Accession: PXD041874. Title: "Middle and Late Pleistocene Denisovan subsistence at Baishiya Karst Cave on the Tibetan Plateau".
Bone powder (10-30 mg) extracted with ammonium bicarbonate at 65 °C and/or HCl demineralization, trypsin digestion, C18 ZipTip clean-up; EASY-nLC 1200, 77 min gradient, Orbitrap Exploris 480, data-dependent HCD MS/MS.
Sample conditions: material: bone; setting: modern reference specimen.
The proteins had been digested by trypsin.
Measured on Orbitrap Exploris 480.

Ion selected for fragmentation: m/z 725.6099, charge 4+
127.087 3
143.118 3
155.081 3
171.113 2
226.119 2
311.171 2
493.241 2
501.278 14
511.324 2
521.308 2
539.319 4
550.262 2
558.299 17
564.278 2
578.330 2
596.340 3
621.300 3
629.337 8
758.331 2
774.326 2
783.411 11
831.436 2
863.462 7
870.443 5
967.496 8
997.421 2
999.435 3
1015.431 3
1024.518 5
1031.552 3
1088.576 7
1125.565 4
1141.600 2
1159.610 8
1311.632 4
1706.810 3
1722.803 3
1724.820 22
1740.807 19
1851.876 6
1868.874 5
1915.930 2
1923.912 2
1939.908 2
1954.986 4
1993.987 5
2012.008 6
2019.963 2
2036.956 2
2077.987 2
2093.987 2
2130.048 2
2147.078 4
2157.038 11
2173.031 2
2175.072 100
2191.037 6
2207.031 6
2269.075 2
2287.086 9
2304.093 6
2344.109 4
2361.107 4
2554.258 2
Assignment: no confident match